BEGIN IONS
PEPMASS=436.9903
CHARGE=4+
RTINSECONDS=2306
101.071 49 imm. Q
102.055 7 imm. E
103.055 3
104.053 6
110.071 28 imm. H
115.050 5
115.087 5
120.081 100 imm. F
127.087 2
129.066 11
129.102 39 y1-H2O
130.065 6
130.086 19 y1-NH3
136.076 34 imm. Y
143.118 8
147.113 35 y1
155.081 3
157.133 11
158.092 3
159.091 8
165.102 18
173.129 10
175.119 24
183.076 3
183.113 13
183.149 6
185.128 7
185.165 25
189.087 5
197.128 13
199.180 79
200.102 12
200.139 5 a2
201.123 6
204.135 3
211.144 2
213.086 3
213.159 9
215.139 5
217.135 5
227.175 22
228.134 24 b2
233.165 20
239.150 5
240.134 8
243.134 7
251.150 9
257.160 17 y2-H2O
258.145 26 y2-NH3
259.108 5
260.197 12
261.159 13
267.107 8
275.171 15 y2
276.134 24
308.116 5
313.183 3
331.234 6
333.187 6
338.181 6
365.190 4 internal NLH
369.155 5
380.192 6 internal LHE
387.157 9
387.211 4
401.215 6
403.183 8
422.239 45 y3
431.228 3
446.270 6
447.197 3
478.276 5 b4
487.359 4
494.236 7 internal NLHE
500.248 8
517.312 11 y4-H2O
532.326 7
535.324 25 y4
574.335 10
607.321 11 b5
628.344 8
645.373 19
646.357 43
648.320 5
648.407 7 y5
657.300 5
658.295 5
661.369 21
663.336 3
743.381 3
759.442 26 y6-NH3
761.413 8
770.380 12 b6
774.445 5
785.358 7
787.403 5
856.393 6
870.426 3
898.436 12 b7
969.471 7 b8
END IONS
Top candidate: LNLHEYQAQIIFQK (99%)
Elemental formula: C81H125N21O22
Theoretical neutral mass: 1743.9308 Da
Bonds covered: 11 of 13
Protein match: Succinate--CoA ligase [ADP-forming] subunit beta, mitochondrial (PCOR1329_LOCUS61974, A0ABN9VWU7)
Protein positions: 32-45
Stretches of unproven order: L1-N2, L3-H4

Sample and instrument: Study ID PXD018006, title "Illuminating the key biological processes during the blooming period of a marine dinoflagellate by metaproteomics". Sample: Prorocentrum donghaiense. Conditions of this sample: material: cells (field phytoplankton); setting: coastal sea, dinoflagellate bloom area; extract: tryptic peptides, high-pH reversed-phase fraction. Proteins were subjected to digestion with trypsin. Which instrument and fragmentation? Q Exactive HF and HCD.